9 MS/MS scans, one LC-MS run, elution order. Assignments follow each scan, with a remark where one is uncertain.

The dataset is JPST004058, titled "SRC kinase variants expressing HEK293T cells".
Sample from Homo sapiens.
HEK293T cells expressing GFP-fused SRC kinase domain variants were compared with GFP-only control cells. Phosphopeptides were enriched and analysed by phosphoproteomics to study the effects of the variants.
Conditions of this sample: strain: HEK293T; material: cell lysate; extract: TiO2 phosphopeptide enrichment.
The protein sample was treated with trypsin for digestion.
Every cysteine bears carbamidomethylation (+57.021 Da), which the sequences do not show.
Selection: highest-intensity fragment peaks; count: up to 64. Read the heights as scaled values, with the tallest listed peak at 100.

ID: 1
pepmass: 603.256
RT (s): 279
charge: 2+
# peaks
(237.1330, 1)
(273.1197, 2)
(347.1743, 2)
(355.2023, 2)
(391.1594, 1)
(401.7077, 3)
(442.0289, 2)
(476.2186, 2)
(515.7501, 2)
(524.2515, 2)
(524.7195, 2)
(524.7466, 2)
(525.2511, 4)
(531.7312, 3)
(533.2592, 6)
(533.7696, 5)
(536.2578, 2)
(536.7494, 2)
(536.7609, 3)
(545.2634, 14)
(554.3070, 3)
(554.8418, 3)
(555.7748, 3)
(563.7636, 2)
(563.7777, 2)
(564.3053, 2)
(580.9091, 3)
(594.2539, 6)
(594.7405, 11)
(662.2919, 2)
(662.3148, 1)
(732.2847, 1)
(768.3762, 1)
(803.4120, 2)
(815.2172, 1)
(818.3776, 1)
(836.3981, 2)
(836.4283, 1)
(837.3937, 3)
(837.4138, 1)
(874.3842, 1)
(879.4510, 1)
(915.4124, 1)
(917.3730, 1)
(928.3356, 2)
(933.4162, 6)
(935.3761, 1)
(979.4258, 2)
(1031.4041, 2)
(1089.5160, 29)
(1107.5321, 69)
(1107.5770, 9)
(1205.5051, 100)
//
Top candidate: no reliable match
Precursor neutral mass: 1204.497 Da

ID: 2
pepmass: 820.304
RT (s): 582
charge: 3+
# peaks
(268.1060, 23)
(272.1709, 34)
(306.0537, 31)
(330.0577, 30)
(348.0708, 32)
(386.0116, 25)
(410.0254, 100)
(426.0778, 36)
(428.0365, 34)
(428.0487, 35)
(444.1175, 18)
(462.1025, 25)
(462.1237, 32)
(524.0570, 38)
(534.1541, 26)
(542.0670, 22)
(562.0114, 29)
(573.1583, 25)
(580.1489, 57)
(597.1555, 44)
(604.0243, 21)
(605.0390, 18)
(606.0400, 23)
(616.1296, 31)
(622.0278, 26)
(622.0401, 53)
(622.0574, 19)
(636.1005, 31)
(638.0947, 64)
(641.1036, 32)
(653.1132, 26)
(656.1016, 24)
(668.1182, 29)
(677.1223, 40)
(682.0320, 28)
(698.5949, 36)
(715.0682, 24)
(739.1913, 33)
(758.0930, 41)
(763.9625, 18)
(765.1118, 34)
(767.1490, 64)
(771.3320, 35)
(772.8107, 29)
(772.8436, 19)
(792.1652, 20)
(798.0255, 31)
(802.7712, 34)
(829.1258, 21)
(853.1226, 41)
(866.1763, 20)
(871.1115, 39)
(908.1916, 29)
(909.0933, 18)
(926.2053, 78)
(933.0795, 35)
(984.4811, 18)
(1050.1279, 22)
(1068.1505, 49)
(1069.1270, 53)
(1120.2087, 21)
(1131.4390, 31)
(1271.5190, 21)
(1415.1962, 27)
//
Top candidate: no confident match
Precursor neutral mass: 2457.890 Da

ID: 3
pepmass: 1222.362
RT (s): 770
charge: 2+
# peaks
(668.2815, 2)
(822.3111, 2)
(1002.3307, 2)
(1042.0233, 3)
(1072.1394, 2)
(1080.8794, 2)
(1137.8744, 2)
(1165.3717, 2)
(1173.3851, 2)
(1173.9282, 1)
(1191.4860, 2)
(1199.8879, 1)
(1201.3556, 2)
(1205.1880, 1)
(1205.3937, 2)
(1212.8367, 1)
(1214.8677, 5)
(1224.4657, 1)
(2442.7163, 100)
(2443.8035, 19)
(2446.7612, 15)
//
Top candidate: unidentified
Precursor neutral mass: 2442.709 Da

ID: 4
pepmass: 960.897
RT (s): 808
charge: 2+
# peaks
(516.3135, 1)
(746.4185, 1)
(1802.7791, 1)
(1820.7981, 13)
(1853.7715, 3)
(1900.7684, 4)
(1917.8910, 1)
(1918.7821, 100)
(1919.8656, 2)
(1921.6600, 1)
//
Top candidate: unassigned
Precursor neutral mass: 1919.779 Da

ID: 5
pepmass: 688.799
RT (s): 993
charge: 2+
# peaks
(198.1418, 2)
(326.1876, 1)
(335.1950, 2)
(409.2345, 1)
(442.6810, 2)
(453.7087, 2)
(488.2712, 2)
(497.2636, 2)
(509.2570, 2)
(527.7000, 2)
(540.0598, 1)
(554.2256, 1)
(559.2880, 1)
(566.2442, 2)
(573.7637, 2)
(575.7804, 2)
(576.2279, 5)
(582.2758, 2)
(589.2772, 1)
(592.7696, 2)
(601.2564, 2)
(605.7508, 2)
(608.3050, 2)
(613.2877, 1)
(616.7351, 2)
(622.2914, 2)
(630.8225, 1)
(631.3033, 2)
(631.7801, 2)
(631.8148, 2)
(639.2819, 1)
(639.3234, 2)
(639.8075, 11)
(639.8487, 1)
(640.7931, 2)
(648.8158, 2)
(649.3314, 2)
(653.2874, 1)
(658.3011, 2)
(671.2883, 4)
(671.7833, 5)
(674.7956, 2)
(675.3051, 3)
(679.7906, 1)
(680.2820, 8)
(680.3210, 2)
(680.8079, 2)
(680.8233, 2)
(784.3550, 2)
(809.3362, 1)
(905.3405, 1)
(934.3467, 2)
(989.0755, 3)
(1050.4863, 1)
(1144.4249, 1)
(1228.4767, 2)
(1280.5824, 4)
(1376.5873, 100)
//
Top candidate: ATSIT[Phospho]VTGSGSCR
Probability: 30%
Next best: something else, probability 70%
Precursor neutral mass: 1375.583 Da
Fragment annotation: 566.2442 is y5 | 554.2256 is b5 | 653.2874 is b6 | 453.7087 is y9-H3PO4 2+ | 639.8075 is precursor-H3PO4 2+ | 679.7906 is precursor-H2O 2+ | 680.2820 is precursor-NH3 2+ | 1376.5873 is precursor

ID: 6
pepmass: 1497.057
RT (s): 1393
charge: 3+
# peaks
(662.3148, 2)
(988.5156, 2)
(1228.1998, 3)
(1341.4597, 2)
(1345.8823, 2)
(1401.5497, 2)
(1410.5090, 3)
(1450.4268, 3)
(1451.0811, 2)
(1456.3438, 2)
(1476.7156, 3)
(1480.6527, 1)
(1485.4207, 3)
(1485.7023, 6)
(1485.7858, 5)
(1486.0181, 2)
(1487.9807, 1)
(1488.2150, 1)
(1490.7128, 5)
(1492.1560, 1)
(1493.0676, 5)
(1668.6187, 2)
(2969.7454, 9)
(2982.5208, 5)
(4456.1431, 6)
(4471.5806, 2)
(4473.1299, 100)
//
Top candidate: no peptide assigned
Precursor neutral mass: 4488.149 Da

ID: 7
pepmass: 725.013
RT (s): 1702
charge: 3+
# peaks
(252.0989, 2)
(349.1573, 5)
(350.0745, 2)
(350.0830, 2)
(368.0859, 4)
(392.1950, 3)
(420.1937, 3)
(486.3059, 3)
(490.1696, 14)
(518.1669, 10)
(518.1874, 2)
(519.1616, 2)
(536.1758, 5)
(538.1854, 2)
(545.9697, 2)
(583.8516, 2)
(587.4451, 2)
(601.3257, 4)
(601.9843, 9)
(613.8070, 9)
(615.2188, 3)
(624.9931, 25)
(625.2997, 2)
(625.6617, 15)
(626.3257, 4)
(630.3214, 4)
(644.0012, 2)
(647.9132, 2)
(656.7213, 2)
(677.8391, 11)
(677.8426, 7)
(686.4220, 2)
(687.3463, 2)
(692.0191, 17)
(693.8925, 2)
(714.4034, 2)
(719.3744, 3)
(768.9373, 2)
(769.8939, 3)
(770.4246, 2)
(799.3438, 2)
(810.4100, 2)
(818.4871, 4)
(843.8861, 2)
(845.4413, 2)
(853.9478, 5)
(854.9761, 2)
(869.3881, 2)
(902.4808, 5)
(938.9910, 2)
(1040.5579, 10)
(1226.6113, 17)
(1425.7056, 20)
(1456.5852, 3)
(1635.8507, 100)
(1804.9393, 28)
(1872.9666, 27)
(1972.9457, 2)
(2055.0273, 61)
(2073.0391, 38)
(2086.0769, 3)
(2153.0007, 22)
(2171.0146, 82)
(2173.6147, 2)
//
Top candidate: no peptide assigned
Precursor neutral mass: 2172.017 Da

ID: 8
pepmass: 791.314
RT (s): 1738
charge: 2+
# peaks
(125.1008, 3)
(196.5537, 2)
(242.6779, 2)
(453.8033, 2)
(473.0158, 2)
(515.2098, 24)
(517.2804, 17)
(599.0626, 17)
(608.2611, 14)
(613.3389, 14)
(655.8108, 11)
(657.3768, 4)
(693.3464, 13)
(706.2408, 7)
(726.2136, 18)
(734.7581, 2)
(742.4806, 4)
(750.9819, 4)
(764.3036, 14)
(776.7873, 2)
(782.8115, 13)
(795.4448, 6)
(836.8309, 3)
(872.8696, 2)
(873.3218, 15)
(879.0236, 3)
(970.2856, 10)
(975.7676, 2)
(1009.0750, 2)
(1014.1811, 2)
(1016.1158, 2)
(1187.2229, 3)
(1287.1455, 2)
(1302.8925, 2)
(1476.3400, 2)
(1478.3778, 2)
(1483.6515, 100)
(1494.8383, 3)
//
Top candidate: unidentified
Precursor neutral mass: 1580.613 Da

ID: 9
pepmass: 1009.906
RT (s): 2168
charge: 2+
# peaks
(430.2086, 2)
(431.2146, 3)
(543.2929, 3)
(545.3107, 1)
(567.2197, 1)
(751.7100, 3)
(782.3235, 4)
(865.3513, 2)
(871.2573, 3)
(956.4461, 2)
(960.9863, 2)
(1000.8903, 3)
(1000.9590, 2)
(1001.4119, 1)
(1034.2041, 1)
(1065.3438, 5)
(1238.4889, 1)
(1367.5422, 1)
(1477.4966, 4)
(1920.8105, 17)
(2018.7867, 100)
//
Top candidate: not identified
Precursor neutral mass: 2017.797 Da